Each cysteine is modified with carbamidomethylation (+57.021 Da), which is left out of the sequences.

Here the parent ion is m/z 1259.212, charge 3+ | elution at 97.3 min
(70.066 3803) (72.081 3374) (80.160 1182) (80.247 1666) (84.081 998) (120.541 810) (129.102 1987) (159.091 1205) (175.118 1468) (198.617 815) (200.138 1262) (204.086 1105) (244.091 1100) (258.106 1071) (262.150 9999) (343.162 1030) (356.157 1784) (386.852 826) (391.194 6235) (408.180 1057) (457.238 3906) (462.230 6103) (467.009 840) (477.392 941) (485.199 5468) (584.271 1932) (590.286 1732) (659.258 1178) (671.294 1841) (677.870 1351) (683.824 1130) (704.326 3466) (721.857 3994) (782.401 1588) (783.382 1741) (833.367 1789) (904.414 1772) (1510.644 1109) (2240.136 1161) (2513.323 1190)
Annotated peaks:
y1: 175.118
y2: 262.150
y3: 391.194
y4: 462.230
y5: 590.286
y6: 704.326
y7: 833.367
y8: 904.414
b2: 200.138
b4: 457.238
b7: 782.401
b14^2: 671.294
y7-H2O^2: 408.180
internal NE: 244.091
internal QE: 258.106
internal NEV: 343.162
internal PSGN: 356.157
internal PSGNE: 485.199
imm(P): 70.066
imm(V): 72.081
imm(K-NH3): 84.081
Shortlist:
1) AKQEPEVN(deam)GGSGDAVPSGNEVSENMEEEAENQAESR, 85%
Modified residues: deamidation on N8 | Intensity explained: 70% | Bond coverage: 12 of 35 | Order taken from the database: A1-K2, Q3-E4, P5-V7, N8-A14, V15-E28

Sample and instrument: Species of origin: Homo sapiens. Protease used: trypsin. Fragmentation type: HCD.